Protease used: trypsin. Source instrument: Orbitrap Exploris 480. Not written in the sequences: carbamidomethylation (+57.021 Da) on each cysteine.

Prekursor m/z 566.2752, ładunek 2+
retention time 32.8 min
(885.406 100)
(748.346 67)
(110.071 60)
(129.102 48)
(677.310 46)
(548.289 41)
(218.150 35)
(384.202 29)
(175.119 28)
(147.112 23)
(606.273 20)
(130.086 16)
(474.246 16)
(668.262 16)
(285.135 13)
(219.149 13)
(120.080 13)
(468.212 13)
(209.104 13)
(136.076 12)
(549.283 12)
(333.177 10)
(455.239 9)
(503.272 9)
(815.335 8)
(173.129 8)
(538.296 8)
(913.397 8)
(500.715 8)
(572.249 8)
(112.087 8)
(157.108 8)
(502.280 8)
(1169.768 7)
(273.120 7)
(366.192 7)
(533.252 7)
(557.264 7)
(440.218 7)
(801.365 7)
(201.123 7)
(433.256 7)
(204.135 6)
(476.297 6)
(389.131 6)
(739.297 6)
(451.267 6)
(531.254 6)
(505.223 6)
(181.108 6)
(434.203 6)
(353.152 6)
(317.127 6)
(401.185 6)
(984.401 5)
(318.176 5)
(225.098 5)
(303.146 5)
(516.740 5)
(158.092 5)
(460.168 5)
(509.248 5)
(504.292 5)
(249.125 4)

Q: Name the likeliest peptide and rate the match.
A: VFHAATGDDAK
Confidence: very strong, 99%

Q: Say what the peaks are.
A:
147.112  y(1)
218.150  y(2)
333.177  y(3)
505.223  y(5)
606.273  y(6)
677.310  y(7)
748.346  y(8)
885.406  y(9)
516.740  y(10)(2+)
384.202  b(3)
455.239  b(4)
129.102  y(1)-18
130.086  y(1)-17
201.123  y(2)-17
434.203  y(9)-18(2+)
366.192  b(3)-18
219.149  a(2)
557.264  parent-18(2+)
181.108  int(HA-28)
209.104  int(HA)
285.135  int(FH)
389.131  int(TGDD)
110.071  immonium H
120.080  immonium F